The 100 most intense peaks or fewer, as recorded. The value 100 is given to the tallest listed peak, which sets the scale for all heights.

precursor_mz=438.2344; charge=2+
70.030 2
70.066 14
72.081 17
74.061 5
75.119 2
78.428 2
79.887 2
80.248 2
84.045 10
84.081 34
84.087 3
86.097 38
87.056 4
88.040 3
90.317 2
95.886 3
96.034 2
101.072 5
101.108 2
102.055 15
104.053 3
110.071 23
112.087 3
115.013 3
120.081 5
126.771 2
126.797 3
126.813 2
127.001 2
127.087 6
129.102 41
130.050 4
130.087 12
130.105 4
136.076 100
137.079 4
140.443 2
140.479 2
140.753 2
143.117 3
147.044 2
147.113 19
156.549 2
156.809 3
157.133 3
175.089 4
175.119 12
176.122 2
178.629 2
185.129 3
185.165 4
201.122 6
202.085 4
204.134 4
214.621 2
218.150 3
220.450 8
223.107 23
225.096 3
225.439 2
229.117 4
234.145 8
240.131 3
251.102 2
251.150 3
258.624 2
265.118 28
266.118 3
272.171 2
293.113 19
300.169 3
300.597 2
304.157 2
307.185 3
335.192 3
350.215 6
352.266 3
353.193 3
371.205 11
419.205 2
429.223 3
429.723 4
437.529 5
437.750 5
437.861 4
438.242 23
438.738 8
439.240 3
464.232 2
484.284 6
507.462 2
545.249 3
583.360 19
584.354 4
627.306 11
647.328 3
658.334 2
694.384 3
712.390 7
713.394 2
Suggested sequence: YEVIHSK
ID confidence: 0.99
Could also be: none
PTMs: none | Chemical formula: C40H62N10O12 | Precursor mass error: -0.7 ppm | Share of listed intensity explained: 61% | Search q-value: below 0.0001 | Measured neutral mass: 874.454 Da | Order not fixed by the main ion series: none
Peak assignments:
147.113: y1
234.145: y2
371.205: y3
484.284: y4
583.360: y5
712.390: y6
293.113: b2
129.102: y1-H2O
130.087: y1-NH3
353.193: y3-H2O
694.384: y6-H2O
265.118: a2
429.223: prec-H2O++
429.723: prec-NH3++
201.122: internal-EV-CO
225.096: internal-HS
229.117: internal-EV
251.150: internal-IH
72.081: imm. V
84.045: imm. E-H2O
84.081: imm. K-NH3
86.097: imm. L/I
101.108: imm. K
102.055: imm. E
110.071: imm. H
136.076: imm. Y
130.105: y1-H2O isotope
137.079: imm. Y isotope
266.118: a2 isotope
713.394: y6 isotope

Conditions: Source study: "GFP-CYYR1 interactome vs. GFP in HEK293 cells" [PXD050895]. In terms of species, the sample is from Homo sapiens. Recorded for this sample: strain: HEK293; material: cell lysate; extract: GFP-Trap affinity pull-down. Protease for the digest: trypsin. Instrument = Q Exactive HF-X; fragmentation = HCD.